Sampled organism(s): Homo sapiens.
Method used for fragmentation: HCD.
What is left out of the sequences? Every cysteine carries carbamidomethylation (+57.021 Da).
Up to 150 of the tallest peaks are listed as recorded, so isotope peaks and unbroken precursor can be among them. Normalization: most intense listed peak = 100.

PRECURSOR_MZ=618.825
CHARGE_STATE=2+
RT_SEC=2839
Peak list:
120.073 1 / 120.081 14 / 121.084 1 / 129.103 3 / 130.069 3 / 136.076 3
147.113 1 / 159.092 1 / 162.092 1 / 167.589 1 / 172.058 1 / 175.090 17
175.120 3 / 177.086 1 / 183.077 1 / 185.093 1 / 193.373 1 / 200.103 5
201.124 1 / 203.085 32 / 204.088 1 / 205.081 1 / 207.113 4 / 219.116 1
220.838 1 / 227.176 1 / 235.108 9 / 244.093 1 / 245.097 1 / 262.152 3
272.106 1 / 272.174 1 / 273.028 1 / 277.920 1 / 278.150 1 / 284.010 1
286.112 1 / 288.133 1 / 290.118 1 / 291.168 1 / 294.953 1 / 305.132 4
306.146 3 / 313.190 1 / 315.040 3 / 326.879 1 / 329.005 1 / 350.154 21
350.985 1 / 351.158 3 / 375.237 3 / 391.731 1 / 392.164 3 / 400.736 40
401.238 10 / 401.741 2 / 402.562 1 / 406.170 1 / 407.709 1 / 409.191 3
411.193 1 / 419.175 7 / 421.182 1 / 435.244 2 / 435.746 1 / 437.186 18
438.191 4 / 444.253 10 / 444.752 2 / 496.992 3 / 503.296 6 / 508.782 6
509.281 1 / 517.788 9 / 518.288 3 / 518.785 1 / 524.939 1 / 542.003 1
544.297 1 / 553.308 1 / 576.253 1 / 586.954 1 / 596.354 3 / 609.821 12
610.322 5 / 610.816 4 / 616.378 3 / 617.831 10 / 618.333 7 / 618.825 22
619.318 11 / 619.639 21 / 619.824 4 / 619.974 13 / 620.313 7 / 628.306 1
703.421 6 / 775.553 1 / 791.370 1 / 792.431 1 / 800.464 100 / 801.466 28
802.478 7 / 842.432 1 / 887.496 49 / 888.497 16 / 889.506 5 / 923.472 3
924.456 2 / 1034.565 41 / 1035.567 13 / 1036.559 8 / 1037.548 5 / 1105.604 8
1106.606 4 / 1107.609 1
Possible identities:
- MAFSPSLQLSR, probability 0.99
Mods: none; Formula: C54H89N15O16S; Theoretical neutral mass: 1235.6332 Da; Share of listed intensity explained: 76%
Fragment assignments:
* 800.46 = y7+
* 887.50 = y8+
* 1034.57 = y9+
* 400.74 = y7++
* 203.09 = b2+
* 801.47 = y7+ isotope
* 618.83 = prec++
* 350.15 = b3+
* 437.19 = b4+
* 175.09 = a2+
* 888.50 = y8+ isotope
* 120.08 = immonium F
* 1035.57 = y9+ isotope
* 609.82 = prec-H2O++
* 444.25 = y8++
* 401.24 = y7++ isotope
* 517.79 = y9++
* 235.11 = internal FS
* 1105.60 = y10+
* 419.18 = b4-H2O+
* 503.30 = y4+
* 508.78 = y9-H2O++
* 610.32 = prec-H2O++ isotope
* 889.51 = y8+ 2nd isotope
* 1106.61 = y10+ isotope
* 438.19 = b4+ isotope
* 207.11 = internal FS-CO
* 409.19 = a4+
* 306.15 = internal AFS
* 616.38 = y5+
* 175.12 = y1+
* 375.24 = y3+
* 518.29 = y9++ isotope
* 262.15 = y2+
* 351.16 = b3+ isotope
* 435.24 = y8-H2O++
* 401.74 = y7++ 2nd isotope
* 444.75 = y8++ isotope
* 1107.61 = y10+ 2nd isotope
* 544.30 = y10-H2O++
* 509.28 = y9-H2O++ isotope
* 204.09 = b2+ isotope
* 518.79 = y9++ 2nd isotope
* 553.31 = y10++
* 391.73 = y7-H2O++
* 185.09 = internal SP
* 435.75 = y8-H2O++ isotope
* 288.13 = internal AFS-H2O
* 201.12 = internal SL
* 121.08 = immonium F isotope